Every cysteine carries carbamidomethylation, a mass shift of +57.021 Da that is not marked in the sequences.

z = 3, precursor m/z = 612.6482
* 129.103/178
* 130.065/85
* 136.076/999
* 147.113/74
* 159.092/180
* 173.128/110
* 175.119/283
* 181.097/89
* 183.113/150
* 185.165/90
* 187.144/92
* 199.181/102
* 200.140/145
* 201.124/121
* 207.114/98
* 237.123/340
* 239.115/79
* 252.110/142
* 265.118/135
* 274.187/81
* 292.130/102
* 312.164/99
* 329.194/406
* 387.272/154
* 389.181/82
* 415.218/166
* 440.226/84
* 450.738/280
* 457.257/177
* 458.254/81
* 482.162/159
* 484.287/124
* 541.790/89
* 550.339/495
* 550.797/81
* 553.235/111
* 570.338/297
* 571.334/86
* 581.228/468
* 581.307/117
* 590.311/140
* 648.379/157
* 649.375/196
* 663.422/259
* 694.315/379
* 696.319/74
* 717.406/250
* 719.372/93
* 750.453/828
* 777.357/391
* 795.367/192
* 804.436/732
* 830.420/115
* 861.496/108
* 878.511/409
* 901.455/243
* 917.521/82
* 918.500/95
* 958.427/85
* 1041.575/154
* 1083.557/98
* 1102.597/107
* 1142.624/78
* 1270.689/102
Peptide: NHDDVITYQSLYIVR (near certain, 99%)
Modifications: none
Chemical formula: C82H126N22O26
Theoretical neutral mass: 1834.9214 Da
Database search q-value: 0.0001
Protein match: Protein transport protein SEC24 (SEC24, P40482)
Species: Saccharomyces cerevisiae
Measured neutral mass: 1834.923 Da
Order not shown by the fragments: N1-H2
Fragment assignments:
imm. Y: 136.076
y6+: 750.453
y4+: 550.339
b5+: 581.228
y7+: 878.511
b7-H2O+: 777.357
b6+: 694.315
int. TY-CO: 237.123
y1+: 175.119
y5+: 663.422
b7+: 795.367
b4+: 482.162
y3+: 387.272
y8+: 1041.575
int. SL-H2O: 183.113
b2+: 252.110
int. TY: 265.118
int. SL: 201.124
a5+: 553.235
int. SL-CO: 173.128
y7-NH3+: 861.496
int. YQ: 292.130
b8+: 958.427
b7-H2O++: 389.181
y2+: 274.187
y9+: 1142.624

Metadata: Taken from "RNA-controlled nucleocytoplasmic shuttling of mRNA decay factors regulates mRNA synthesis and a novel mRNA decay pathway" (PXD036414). The sample derives from Saccharomyces cerevisiae. The peptides come from proteins digested with trypsin. Instrument and fragmentation method: Q Exactive, HCD.